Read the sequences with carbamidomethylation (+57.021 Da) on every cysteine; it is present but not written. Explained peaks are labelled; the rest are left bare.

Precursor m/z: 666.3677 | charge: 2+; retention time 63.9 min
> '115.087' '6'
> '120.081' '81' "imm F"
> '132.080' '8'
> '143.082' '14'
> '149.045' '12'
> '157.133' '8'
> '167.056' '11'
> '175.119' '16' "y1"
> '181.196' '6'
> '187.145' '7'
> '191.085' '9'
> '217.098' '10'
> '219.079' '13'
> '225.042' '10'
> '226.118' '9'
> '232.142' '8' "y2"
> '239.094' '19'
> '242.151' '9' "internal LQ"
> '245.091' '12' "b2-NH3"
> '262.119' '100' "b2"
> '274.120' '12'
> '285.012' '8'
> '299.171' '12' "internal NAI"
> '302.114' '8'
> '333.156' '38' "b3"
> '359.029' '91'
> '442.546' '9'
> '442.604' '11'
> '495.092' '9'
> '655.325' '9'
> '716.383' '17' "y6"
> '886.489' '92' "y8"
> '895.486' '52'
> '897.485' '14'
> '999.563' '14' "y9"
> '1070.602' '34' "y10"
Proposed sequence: FNAIGLQWAVGR
Assignment confidence: secure
Elemental formula: C62H94N18O15
Theoretical neutral mass: 1330.7146 Da
Intensity explained: 54%
Backbone bonds with an ion: 6 of 11
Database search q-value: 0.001
Observed mass: 1330.721 Da
Stretches of unproven order: F1-N2, G5-L6, Q7-V10

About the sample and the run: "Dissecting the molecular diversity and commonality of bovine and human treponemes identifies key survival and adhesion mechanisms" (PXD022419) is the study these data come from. Comparative genomics of bovine digital dermatitis treponemes, human treponemes and a bovine gastrointestinal treponeme, supported by shotgun proteomics of the sequenced strains grown in routine culture. Proteomes were used to confirm expression of genes unique to bovine strains, such as the phosphate utilisation cluster and the mannuronic acid sugar pathway. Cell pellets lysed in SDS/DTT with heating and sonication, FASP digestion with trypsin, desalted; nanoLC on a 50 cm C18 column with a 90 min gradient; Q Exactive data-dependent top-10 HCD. Recorded for this sample: material: cell pellet. The protein sample was treated with trypsin for digestion. Acquisition instrument: Q Exactive.